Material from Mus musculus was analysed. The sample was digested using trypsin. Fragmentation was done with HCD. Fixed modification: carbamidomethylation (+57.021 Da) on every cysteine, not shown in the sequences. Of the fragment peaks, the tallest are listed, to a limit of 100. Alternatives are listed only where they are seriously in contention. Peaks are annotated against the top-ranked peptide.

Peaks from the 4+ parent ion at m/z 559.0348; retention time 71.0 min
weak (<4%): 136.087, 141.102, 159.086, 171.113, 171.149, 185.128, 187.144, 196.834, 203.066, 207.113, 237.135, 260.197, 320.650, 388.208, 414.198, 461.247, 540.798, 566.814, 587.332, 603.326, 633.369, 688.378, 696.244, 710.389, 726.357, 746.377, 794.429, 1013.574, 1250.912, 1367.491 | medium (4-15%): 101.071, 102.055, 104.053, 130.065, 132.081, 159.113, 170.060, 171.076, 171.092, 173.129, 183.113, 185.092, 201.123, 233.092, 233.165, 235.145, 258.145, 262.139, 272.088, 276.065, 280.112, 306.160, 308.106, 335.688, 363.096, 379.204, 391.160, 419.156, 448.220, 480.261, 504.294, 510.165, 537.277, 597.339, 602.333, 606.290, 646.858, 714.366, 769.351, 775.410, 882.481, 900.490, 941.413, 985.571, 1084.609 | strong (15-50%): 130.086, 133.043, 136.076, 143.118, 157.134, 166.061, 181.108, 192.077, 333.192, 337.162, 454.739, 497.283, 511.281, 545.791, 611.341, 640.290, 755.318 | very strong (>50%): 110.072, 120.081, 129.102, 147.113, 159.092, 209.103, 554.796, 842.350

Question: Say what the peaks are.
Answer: imm. Q 101.07 | imm. H 110.07 | imm. F 120.08 | y1-H2O 129.10 | y1-NH3 130.09 | imm. C(cam) 133.04 | internal AV-CO 143.12 | y1 147.11 | internal LA-CO 157.13 | imm. W 159.09 | internal AV 171.11 | internal VT-CO 173.13 | a2 181.11 | internal VT-H2O 183.11 | internal LA 185.13 | internal VT 201.12 | internal SD 203.07 | b2 209.10 | internal AVS 258.15 | internal DC 276.07 | internal CF-CO 280.11 | internal CF 308.11 | y4^2+ 320.65 | y2 333.19 | b3 337.16 | internal SDC 363.10 | b8^2+ 454.74 | y3 480.26 | internal SDCF 510.17 | b9^2+ 511.28 | b5 537.28 | b10-H2O^2+ 545.79 | b10^2+ 554.80 | b11-H2O^2+ 602.33 | b11^2+ 611.34 | y4 640.29 | b12^2+ 646.86 | y5 755.32 | b7 794.43 | y6 842.35 | y7 941.41

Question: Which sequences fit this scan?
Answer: AHQVTTRNLSLAVSDCFWK
Match confidence: 99%

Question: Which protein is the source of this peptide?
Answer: Dynamin-like GTPase OPA1, mitochondrial (Opa1, P58281), residues 536 to 554.

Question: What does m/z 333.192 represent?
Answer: That's y2 at m/z 333.192, in other words the last 2 residues (WK), charge 1+.